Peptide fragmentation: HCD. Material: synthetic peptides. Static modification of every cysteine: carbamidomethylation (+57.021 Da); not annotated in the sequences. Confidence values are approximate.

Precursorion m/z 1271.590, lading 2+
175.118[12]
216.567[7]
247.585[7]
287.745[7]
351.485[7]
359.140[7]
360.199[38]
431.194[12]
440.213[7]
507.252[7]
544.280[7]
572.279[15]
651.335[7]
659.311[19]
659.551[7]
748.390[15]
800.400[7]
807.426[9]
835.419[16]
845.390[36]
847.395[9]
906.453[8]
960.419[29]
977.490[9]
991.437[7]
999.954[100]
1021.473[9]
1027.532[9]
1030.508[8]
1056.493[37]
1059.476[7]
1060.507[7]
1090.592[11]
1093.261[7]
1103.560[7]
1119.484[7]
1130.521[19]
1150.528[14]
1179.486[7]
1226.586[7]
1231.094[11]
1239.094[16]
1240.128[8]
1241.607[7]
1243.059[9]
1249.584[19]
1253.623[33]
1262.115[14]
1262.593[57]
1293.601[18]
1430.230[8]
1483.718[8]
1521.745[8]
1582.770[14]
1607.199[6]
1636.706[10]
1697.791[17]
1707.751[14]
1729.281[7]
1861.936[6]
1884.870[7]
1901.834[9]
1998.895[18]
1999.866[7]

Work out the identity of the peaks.
* 175.118 = y1 +R
* 360.199 = y3 +GQ
* 572.279 = y5 +PD
* 659.311 = y6 +S
* 845.390 = y7 +W
* 960.419 = y8 +D
* 1059.476 = y9 +V
* 1130.521 = y10 +A
* 1293.601 = y11 +Y
* 1636.706 = y14 +DEV
* 1707.751 = y15 +A
* 1901.834 = y17 +GH
* 1998.895 = y18 +P
* 999.954 = y18²⁺
* 1056.493 = y19²⁺ +L
* 431.194 = b4
* 544.280 = b5 +L
* 835.419 = b8 +PGH
* 906.453 = b9 +A
* 1021.473 = b10 +D
* 1150.528 = b11 +E
* 1249.584 = b12 +V
* 1483.718 = b14 +YA
* 1582.770 = b15 +V
* 1697.791 = b16 +D
* 991.437 = y18-NH3²⁺
* 1262.593 = prec-H2O²⁺

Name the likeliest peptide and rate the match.
LAMDLPGHADEVYAVDWSPDGQR
Estimated probability: 0.99
Could also be: n/a

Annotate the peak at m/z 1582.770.
The identity of the m/z 1582.770 peak is b15: the first 15 residues (LAMDLPGHADEVYAV), charge 1+.

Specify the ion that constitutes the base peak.
The ion at m/z 999.954 is y18²⁺, corresponding to the last 18 residues (PGHADEVYAVDWSPDGQR), charge 2+.

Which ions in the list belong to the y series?
y1, y3, y5, y6, y7, y8, y9, y10, y11, y14, y15, y17, y18 and y19.

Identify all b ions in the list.
b4, b5, b8, b9, b10, b11, b12, b14, b15 and b16.